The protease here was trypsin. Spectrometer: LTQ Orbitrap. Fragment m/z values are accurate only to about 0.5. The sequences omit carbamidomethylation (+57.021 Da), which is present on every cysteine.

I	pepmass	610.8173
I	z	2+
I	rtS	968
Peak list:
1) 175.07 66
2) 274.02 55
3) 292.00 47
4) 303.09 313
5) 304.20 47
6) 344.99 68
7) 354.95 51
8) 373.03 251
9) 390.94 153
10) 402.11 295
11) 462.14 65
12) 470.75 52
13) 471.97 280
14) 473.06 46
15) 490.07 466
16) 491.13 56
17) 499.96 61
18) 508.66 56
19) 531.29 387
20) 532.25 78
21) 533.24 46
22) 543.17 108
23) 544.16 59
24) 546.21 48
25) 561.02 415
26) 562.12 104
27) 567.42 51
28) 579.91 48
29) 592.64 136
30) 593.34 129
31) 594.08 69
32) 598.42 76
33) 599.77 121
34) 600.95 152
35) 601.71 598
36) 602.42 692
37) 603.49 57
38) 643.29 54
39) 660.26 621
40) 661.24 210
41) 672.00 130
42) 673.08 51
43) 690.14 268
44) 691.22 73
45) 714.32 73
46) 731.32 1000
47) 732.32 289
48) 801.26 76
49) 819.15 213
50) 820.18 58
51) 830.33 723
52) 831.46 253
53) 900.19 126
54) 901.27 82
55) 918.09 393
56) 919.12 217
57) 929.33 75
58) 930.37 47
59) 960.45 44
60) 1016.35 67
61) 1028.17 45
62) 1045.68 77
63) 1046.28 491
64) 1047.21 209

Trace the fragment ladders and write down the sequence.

The neutral mass of the precursor (m/z 610.8173, 2+) is 1219.620 Da.

Reading the y ions from the C-terminus, with water plus a proton (19.018) as the start:
y1 175.07: +156.05 = R
y2 303.09: +128.02 = K/Q
y3 402.11: +99.02 = V
y4 531.29: +129.18 = E
y5 660.26: +128.97 = E
y6 731.32: +71.06 = A
y7 830.33: +99.01 = V
y8 929.33: +99.00 = V
y9 1016.35: +87.02 = S
Whole peptide (MH+) minus the last y ion: 204.28 = a gap that may be F + G, or G + M(+15.99) (this step gives no order)

The b ions, taken from the N-terminus, build up from a proton (1.007):
b? 292.00: +290.99 = a gap that may be C(+57.02) + M, or K/Q + Y (this step gives no order)
b? 390.94: +98.94 = V
b? 490.07: +99.13 = V
b? 561.02: +70.95 = A
b? 690.14: +129.12 = E
b? 819.15: +129.01 = E
b? 918.09: +98.94 = V
b? 1046.28: +128.19 = K/Q
Difference between MH+ less water and the last b ion: 156.34 = R

Reading, N- to C-terminus: <gap 204.28>SVVAEEV(K/Q)R (unresolved stretches are given as masses).

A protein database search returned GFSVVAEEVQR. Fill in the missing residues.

204.28 Da is GF, whose residues add up to 204.090.
The peptide's calculated mass is 1219.620 Da.

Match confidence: 99%
Identified fragments: 175.07 (y1 +R), 303.09 (y2 +Q), 402.11 (y3 +V), 531.29 (y4 +E), 660.26 (y5 +E), 731.32 (y6 +A), 830.33 (y7 +V), 929.33 (y8 +V), 1016.35 (y9 +S), 508.66 (y9++), 292.00 (b3 +GFS), 390.94 (b4 +V), 490.07 (b5 +V), 561.02 (b6 +A), 690.14 (b7 +E), 819.15 (b8 +E), 918.09 (b9 +V), 1046.28 (b10 +Q), 274.02 (b3-H2O), 373.03 (b4-H2O), 471.97 (b5-H2O), 543.17 (b6-H2O), 672.00 (b7-H2O), 801.26 (b8-H2O), 900.19 (b9-H2O), 462.14 (a5), 601.71 (prec-H2O++), 473.06 (b5-H2O isotope), 491.13 (b5 isotope), 532.25 (y4 isotope), 562.12 (b6 isotope), 661.24 (y5 isotope), 673.08 (b7-H2O isotope), 691.22 (b7 isotope), 732.32 (y6 isotope), 820.18 (b8 isotope), 831.46 (y7 isotope), 901.27 (b9-H2O isotope), 919.12 (b9 isotope), 930.37 (y8 isotope), 1047.21 (b10 isotope)